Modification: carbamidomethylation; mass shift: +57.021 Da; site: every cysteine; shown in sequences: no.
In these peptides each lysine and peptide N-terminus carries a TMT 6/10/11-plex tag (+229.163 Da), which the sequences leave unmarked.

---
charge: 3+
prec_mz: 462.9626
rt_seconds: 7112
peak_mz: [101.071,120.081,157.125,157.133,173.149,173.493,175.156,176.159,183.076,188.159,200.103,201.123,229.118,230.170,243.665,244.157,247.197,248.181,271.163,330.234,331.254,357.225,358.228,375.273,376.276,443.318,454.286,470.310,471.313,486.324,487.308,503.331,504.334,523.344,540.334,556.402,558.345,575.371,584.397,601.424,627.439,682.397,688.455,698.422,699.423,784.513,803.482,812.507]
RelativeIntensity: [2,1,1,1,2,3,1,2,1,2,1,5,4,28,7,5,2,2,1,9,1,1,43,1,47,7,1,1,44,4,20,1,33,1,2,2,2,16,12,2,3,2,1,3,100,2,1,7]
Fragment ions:
m/z 376.276: y1
m/z 504.334: y2
m/z 575.371: y3
m/z 688.455: y4
m/z 803.482: y5
m/z 358.228: b1
m/z 471.313: b2
m/z 584.397: b3
m/z 699.423: b4
m/z 812.507: b5
m/z 486.324: y2-H2O
m/z 487.308: y2-NH3
m/z 244.157: y2-NH3++
m/z 558.345: y3-NH3
m/z 454.286: b2-NH3
m/z 682.397: b4-NH3
m/z 330.234: a1
m/z 443.318: a2
m/z 556.402: a3
m/z 784.513: a5
m/z 200.103: AQ internal
m/z 201.123: LD-CO internal
m/z 229.118: LD internal
m/z 101.071: imm(Q)
m/z 230.170: tag ion
Peptide call: QLLDLAQK
Estimated confidence: almost certain, 99%
Close rivals: none close
Modifications: only the fixed ones | Formula: C57[13C]8H113N13[15N]2O17 | Matched intensity: 90% | Cleavages seen: 7 of 7 | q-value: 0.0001 | Protein: Cytochrome b-c1 complex subunit 1, mitochondrial (UQCRC1, A0A4X1T0P2) | Protein positions: 249-256 | Organism: Sus scrofa | Observed mass: 1385.866 Da

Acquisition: The biological material was derived from Sus scrofa domesticus. Conditions of this sample: strain: Large White; material: myocardial tissue. Proteins were cut into peptides with trypsin. The peptide ions were fragmented by HCD; the mass spectrometer was Orbitrap Fusion.